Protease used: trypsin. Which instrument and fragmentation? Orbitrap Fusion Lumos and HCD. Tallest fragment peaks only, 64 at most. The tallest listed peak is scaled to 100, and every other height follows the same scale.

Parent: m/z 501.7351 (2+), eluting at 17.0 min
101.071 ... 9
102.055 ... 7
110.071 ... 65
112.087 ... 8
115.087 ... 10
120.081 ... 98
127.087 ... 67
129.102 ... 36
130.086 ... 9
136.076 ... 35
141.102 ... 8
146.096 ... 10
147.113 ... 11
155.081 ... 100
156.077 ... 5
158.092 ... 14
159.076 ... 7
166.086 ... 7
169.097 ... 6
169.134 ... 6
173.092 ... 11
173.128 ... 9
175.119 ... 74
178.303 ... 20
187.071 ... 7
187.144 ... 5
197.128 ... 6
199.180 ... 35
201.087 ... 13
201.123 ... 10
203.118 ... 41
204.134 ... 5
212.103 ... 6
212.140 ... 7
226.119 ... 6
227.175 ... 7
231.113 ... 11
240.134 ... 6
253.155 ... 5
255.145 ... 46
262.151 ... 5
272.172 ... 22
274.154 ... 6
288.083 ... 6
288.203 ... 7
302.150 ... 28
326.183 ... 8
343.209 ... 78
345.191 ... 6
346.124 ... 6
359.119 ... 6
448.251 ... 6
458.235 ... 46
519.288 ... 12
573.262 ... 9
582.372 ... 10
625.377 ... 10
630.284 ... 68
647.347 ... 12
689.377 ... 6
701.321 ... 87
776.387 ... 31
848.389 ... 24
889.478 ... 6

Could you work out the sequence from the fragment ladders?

At charge 2+, a precursor m/z of 501.7351 gives a neutral mass of 1001.456 Da.

We read the y series from the C-terminus, starting from water plus a proton (19.018):
y1 175.119: +156.101 = R
y2 272.172: +97.053 = P
y3 343.209: +71.037 = A
y4 458.235: +115.026 = D
y5 573.262: +115.027 = D
y6 630.284: +57.022 = G
y7 701.321: +71.037 = A
y8 848.389: +147.068 = F
From the final y ion to the whole peptide (MH+): 154.07 = a gap (could be G + P, in either order)

b series, read from the N-terminus, beginning at a proton (1.007):
b2 155.081: +154.074 = a gap (could be G + P, in either order)
b3 302.150: +147.069 = F

The steps fix [gap 154.074]FAGDDAPR, where a mass stands for residues that they leave open.

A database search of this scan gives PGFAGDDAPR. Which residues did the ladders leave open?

154.074: PG, 154.074 by calculation
Total: 1001.457 Da calculated, 1001.456 Da from the precursor.

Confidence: 99%
Labelled peaks:
m/z 175.119: y1
m/z 272.172: y2
m/z 343.209: y3
m/z 458.235: y4
m/z 573.262: y5
m/z 630.284: y6
m/z 701.321: y7
m/z 848.389: y8
m/z 155.081: b2
m/z 302.150: b3
m/z 158.092: y1-NH3
m/z 255.145: y2-NH3
m/z 326.183: y3-NH3
m/z 127.087: a2
m/z 274.154: a3
m/z 141.102: internal AP-CO
m/z 159.076: internal DA-CO
m/z 169.097: internal AP
m/z 187.071: internal DA
m/z 288.083: internal GDD
m/z 359.119: internal AGDD
m/z 112.087: immonium R-NH3
m/z 120.081: immonium F